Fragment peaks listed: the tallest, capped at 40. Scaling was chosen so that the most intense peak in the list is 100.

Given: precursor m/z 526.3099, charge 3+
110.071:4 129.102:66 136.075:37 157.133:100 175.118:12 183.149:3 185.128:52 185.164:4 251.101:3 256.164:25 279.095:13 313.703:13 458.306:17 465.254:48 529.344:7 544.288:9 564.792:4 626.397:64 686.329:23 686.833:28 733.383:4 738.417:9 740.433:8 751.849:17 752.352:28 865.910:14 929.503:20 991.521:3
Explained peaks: 175.118: y1+, 458.306: y4+, 529.344: y5+, 626.397: y6+, 313.703: y6++, 740.433: y7+, 738.417: b7+
Candidates, best first:
  KVPIGENVNPAVIAR [90%]
Modifications: none
Formula: C70H121N21O20
Precursor mass error: -1.1 ppm
Share of listed intensity explained: 20%
Cleavages seen: 6 of 14
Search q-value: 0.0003
Protein: ATP-dependent zinc metalloprotease FtsH (ftsH, Q88DV1)
Protein positions: 342-356
Observed mass: 1575.908 Da
Order not fixed by the main ion series: K1-N7, V12-A14

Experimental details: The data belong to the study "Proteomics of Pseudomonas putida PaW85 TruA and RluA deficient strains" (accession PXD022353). Sampled organism(s): Pseudomonas putida KT2440. Proteolytic enzyme: trypsin. The experiment used LTQ Orbitrap XL as its mass spectrometer.